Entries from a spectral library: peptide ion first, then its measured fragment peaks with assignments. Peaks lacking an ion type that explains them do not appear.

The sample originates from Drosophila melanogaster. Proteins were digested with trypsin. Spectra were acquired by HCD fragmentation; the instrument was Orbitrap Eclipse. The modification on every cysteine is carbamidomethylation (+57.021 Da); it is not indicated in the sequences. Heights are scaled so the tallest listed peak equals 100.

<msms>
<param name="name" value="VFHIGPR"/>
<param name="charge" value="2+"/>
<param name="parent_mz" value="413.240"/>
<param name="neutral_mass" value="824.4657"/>
<peak_mz>110.071 112.087 120.081 158.092 175.119 219.149 255.146 272.172 290.172 312.166 329.193 363.706 366.194 384.203 425.250 442.277 579.336 726.403</peak_mz>
<i>50 10 100 7 27 24 7 6 71 6 66 16 5 22 6 87 54 15</i>
<ion>"imm(H)" "imm(R-17)" "imm(F)" "y1-17" "y1" "a2" "y2-17" "y2" "y5^2" "y3-17" "y3" "y6^2" "b3-18" "b3" "y4-17" "y4" "y5" "y6"</ion>
</msms>
Confidence: confident

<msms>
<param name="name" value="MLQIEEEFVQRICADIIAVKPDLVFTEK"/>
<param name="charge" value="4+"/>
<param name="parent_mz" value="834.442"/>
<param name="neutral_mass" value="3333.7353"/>
<peak_mz>214.155 215.139 217.137 225.123 228.171 241.082 242.150 243.133 245.132 258.145 259.093 276.156 326.171 347.101 373.191 377.203 425.240 460.185 486.274 524.271 538.803 572.309 623.855 680.395 680.899 736.423 736.940 737.435 772.430 821.450 821.787 851.447 864.468 907.480 907.816 909.985 930.493 948.502 988.190 988.524 1030.876 1031.211 1044.573 1076.596 1158.647 1175.667 1246.703 1359.785 1425.237</peak_mz>
<i>15 5 88 5 7 4 26 4 28 6 7 5 5 8 49 10 7 4 5 13 11 5 11 6 6 11 7 10 5 6 11 4 7 10 26 4 7 100 24 50 9 20 4 28 4 19 26 13 6</i>
<ion>"int. LQ-28" "int. IE-28" "a2" "int. IE-18" "int. VK" "int. EE-18" "int. LQ" "int. IE" "b2" "y2-18" "int. EE" "y2" "int. PDL" "int. CAD" "b3" "y3" "int. PDLV" "int. ICAD" "b4" "y4" "y9^2" "int. PDLVF" "y11^2" "y12^2" "y12^2 iso1" "y6" "y13^2" "y13^2 iso1" "y20^3" "y21^3" "y21^3 iso1" "y7" "y22^3" "y23^3" "y23^3 iso1" "y16^2" "y8-18" "y8" "y25^3" "y25^3 iso1" "y26^3" "y26^3 iso1" "y18^2" "y9" "y10-17" "y10" "y11" "y12" "y24^2"</ion>
</msms>
Confidence: confident

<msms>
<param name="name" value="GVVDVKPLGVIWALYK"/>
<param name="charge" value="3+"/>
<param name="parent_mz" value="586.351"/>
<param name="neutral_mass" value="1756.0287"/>
<peak_mz>143.118 147.113 157.097 159.091 171.112 183.149 187.107 211.143 215.102 228.170 256.165 258.124 268.165 292.166 310.176 314.170 332.178 339.239 343.197 367.234 371.207 396.262 397.235 423.260 442.265 470.261 494.297 580.345 644.393 680.376 693.923 751.439 793.458 800.974 801.477 808.491 850.516 865.515 949.549 964.581 1077.673 1159.684 1287.787</peak_mz>
<i>4 10 36 19 4 12 7 10 10 19 6 7 4 6 26 8 5 4 8 14 16 9 6 15 6 6 27 15 21 54 4 7 29 11 18 17 6 12 16 18 5 100 5</i>
<ion>"int. LG-28" "y1" "b2" "imm(W)" "int. LG" "int. PL-28" "int. VD-28" "int. PL" "int. VD" "a3" "b3" "int. WA" "int. PLG" "y2-18" "y2" "int. VVD" "y5-17^2" "int. KPL" "int. DVK" "int. PLGV" "int. IWA" "int. KPLG" "y6^2" "y3" "a5" "b5" "y4" "y10^2" "y11^2" "y5" "y12^2" "y13^2" "y6" "y14^2" "y14^2 iso1" "b8" "y15^2" "b9" "y8" "b10" "b11" "y10" "y11"</ion>
</msms>
Confidence: confident